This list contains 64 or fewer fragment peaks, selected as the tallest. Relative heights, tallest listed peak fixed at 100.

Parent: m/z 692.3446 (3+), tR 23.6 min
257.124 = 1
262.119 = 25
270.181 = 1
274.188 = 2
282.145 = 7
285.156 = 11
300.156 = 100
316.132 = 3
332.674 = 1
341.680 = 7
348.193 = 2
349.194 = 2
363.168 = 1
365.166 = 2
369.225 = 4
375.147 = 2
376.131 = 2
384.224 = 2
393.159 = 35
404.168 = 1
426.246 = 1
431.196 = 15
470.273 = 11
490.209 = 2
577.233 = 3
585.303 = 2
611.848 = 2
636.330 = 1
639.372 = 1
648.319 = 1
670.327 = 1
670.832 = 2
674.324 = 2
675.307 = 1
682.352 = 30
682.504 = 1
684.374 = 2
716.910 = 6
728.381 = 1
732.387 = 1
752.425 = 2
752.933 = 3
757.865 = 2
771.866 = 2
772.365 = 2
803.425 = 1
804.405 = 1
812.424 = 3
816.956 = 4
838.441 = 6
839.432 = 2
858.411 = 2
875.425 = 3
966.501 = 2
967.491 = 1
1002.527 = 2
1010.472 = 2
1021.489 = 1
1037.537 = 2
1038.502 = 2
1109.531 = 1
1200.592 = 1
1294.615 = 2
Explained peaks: 257.124 internal AQG; 270.181 internal GIV; 285.156 b3; 332.674 y6-H2O^2; 341.680 y6^2; 363.168 internal QAY; 369.225 y3; 384.224 b4; 470.273 y4; 585.303 y5; 636.330 y12^2; 682.352 y6; 838.441 y8; 858.411 b8-NH3; 875.425 b8; 966.501 y9; 1037.537 y10; 1038.502 b9; 1109.531 b10; 1200.592 y11; 1294.615 b12
Putative IDs: {"NGIVYEQAYAQGVPDTPPR": 0.99}
Modified residues: none
Chemical formula: C92H139N25O30
Theoretical neutral mass: 2074.0120 Da
Mass error: +0.0 ppm
Backbone bonds with an ion: 12 of 18

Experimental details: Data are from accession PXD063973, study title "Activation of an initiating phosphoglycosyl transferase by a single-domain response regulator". The sample was prepared from Myxococcus xanthus DK 1622. Experimental condition: strain: DK1622 background; material: cells. Proteolysis: trypsin. For these measurements the instrument was Orbitrap Exploris 480 and fragmentation was done by HCD.